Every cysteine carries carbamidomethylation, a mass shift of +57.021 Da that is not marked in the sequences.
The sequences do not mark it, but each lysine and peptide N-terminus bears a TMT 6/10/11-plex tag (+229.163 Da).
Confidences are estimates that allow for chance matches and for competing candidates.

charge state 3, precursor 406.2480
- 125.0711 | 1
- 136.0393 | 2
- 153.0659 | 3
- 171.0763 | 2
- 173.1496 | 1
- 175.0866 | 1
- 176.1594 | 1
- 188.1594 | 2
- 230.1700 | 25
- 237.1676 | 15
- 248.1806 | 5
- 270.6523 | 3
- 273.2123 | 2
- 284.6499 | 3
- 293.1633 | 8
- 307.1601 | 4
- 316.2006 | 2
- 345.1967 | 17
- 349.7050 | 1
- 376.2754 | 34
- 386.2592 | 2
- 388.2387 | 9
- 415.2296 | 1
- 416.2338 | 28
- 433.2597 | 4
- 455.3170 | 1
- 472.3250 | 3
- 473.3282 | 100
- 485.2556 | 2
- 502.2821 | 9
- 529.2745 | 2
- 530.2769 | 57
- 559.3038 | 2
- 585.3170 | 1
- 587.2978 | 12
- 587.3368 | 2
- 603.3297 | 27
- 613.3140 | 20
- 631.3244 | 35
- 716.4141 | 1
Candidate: DANTLPK (99%)
Modified residues: only the fixed ones
Elemental formula: C48[13C]8H95N11[15N]2O16
Share of listed intensity explained: 84%
Bond coverage: 6 of 6
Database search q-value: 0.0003
From protein: Arfaptin-1 (ARFIP1, P53367)
Location: 283-289
Residues the ladder does not order: none
What each peak is:
376.2754	y1
473.3282	y2
237.1676	y2^2
345.1967	b1
416.2338	b2
530.2769	b3
631.3244	b4
455.3170	y2-H2O
613.3140	b4-H2O
388.2387	a2
502.2821	a3
603.3297	a4
230.1700	whole tag

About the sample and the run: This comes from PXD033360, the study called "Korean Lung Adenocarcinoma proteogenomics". Species: Homo sapiens. Cryo-pulverized tissue lysed in 8 M urea, reduced, alkylated, LysC/trypsin digested, TMT 10-plex labelled, high-pH reversed-phase fractionated (24 fractions), nanoLC C18 50 cm, 180 min gradient, Q Exactive DDA HCD. Experimental condition: material: lung tissue; clinical group: never-smoker lung adenocarcinoma without EGFR or ALK alteration; extract: tryptic peptides, high-pH reversed-phase fraction, global proteome; fraction: 14. The sample was digested using trypsin. Measured on Q Exactive (HCD).